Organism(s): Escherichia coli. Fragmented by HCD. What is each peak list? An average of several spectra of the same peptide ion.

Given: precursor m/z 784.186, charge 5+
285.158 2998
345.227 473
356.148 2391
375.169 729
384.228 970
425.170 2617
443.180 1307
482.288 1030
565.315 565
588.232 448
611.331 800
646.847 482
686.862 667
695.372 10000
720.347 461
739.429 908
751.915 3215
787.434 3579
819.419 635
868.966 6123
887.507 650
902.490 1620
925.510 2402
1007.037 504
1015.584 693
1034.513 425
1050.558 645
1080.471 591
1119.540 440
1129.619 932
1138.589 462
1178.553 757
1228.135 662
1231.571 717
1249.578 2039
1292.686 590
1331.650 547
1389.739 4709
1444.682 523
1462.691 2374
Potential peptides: {"NVAVFDTAFHQTMPEESYLYALPYNLYKEHGIR": "99%"}
Elemental formula: C181H262N44O52S
Bond coverage: 19 of 32
Source protein: Acetate kinase (ackA, P0A6A3)
Protein's organism: Escherichia coli
Order taken from the database: N1-A3, F5-T12, P14-E16, G31-R33
Marked peaks:
285.158 2998 b3
345.227 473 y3
356.148 2391 int(PEE)
375.169 729 int(PYN)
384.228 970 b4
425.170 2617 none
443.180 1307 int(PEES)
482.288 1030 y4
565.315 565 y9^2
588.232 448 none
611.331 800 y5
646.847 482 y10^2
686.862 667 y11-17^2
695.372 10000 y11^2
720.347 461 none
739.429 908 y6
751.915 3215 y12^2
787.434 3579 y13^2
819.419 635 none
868.966 6123 y14^2
887.507 650 none
902.490 1620 y7
925.510 2402 y15^2
1007.037 504 y16^2
1015.584 693 y8
1034.513 425 none
1050.558 645 y17^2
1080.471 591 none
1119.540 440 none
1129.619 932 y9
1138.589 462 none
1178.553 757 none
1228.135 662 y20^2
1231.571 717 none
1249.578 2039 none
1292.686 590 y10
1331.650 547 b12
1389.739 4709 y11
1444.682 523 b13-18
1462.691 2374 b13